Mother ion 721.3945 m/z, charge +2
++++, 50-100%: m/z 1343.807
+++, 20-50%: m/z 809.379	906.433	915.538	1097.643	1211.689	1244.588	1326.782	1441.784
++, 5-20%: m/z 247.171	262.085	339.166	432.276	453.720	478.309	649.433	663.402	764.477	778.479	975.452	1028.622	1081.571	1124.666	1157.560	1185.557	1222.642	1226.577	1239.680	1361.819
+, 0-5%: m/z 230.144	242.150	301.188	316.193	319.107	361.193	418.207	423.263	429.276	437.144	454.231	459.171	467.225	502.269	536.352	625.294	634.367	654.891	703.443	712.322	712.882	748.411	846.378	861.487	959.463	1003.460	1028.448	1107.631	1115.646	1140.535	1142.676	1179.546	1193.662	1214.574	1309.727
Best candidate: K(+4.03)NS(+79.97)IHELLLER(+6.02), 99%
Mods: a SILAC label on K1, phosphorylation on S3 and a heavy SILAC label on R11 | Calculated mass: 1440.7735 Da | Precursor error: +0.6 ppm | Bond coverage: 7 of 10 | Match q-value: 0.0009 | Protein: Protein phosphatase Slingshot homolog 2 (SSH2, Q76I76) | Position in protein: 782-792 | Protein's organism: Homo sapiens | Precursor neutral mass: 1440.774 Da | Order not fixed by the main ion series: K1-N2, L9-R11
Interpreted peaks:
b(2)-NH3+: 230.144
b(2)+: 247.171
b(3)-H3PO4+: 316.193
y(3)+: 423.263
b(4)-H3PO4+: 429.276
b(7)++: 453.720
y(4)+: 536.352
y(5)+: 649.433
p-NH3++: 712.882
y(6)+: 778.479
b(7)+: 906.433
y(7)+: 915.538
y(8)+: 1028.622
y(9)-H3PO4+: 1097.643
y(10)-H3PO4+: 1211.689
p+: 1441.784

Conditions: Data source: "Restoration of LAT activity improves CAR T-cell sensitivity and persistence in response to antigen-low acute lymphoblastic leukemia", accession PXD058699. The sample is from Homo sapiens. Proteolysis was carried out with trypsin. Acquisition was done on Q Exactive HF-X. These are deconvoluted peaks, so an ion of higher charge, the precursor included, can appear at its 1+ m/z.